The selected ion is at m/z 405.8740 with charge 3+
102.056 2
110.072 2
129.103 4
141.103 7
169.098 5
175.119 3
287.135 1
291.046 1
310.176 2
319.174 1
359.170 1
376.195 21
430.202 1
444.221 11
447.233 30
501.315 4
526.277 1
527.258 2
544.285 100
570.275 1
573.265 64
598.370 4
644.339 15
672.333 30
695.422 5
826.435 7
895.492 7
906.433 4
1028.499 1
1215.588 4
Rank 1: ARTDEVPAGGSR, almost certain
Modifications: none; Elemental formula: C48H82N18O19; Calculated monoisotopic mass: 1214.6004 Da; Precursor mass error: -0.2 ppm; Intensity explained: 86%; Backbone bonds with an ion: 7 of 11; Protein match: Probable ATP-dependent RNA helicase DDX41 (DDX41, Q9UJV9); Species: Homo sapiens; Precursor neutral mass: 1214.600 Da
Assignments: y(6) 544.285; b(5) 573.265; b(6) 672.333; y(5) 447.233; y(4) 376.195; a(6) 644.339; b(4) 444.221; PA-CO internal 141.103; PA internal 169.098; y(1) 175.119; y(6)-NH3 527.258; Imm-E 102.056; y(5)-NH3 430.202; y(3) 319.174; b(5)++ 287.135; y(6)-H2O 526.277; y(4)-NH3 359.170

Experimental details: The sample material stems from Homo sapiens. Recorded for this sample: strain: HCT116; material: cells; treatment: DSP crosslinking; extract: immunoprecipitation, on-bead tryptic digest. The proteins underwent trypsin digestion. The data come from Q Exactive Plus. Multiply charged fragments may be listed at their singly charged m/z, since the data were charge-deconvoluted.